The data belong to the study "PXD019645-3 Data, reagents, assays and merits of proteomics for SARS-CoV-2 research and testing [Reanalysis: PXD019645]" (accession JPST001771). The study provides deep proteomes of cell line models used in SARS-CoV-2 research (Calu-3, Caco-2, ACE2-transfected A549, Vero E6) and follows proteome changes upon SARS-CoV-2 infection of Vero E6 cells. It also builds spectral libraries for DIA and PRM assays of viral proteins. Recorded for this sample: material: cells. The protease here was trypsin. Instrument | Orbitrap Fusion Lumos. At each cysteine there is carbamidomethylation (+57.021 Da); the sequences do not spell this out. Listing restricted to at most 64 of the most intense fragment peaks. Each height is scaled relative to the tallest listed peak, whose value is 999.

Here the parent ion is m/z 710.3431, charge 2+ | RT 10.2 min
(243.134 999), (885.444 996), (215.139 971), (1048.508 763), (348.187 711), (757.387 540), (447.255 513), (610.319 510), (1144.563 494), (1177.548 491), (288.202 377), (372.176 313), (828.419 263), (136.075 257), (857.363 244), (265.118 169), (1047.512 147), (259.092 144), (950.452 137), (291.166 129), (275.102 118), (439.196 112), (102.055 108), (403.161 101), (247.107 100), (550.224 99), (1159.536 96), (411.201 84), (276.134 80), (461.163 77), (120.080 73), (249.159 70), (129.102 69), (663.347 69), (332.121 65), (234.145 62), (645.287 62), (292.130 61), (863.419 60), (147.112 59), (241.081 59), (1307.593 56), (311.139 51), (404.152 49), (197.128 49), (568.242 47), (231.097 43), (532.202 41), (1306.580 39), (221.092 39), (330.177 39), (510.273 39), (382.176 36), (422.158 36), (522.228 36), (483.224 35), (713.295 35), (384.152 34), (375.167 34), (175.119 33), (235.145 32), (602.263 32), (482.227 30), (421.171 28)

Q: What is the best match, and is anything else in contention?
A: LEEYGAFYVGGSK
Probability: 0.99
Close rivals: none found

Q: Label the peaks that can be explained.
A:
b2 243.134
y9 885.444
a2 215.139
y10 1048.508
y4 348.187
y7 757.387
y5 447.255
y6 610.319
y11 1177.548
b3 372.176
y8 828.419
imm. Y 136.075
EE internal 259.092
y3 291.166
YGAF internal 439.196
imm. E 102.055
y11-H2O 1159.536
GAF internal 276.134
imm. F 120.080
y1-H2O 129.102
y2 234.145
b6-H2O 645.287
YGA internal 292.130
y1 147.112
EE-H2O internal 241.081
y12 M+1 1307.593
FY internal 311.139
EE-CO internal 231.097
y12 1306.580
YG internal 221.092
y4-H2O 330.177
AFY internal 382.176
EEY internal 422.158
EYGA internal 421.171

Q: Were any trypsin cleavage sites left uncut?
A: None present.

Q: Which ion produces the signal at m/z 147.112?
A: The ion y1 accounts for m/z 147.112: the last residue (K), charge 1+.

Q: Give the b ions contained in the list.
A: b2 and b3.

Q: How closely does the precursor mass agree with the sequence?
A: Calculated m/z: 710.3432; error: -0.1 ppm.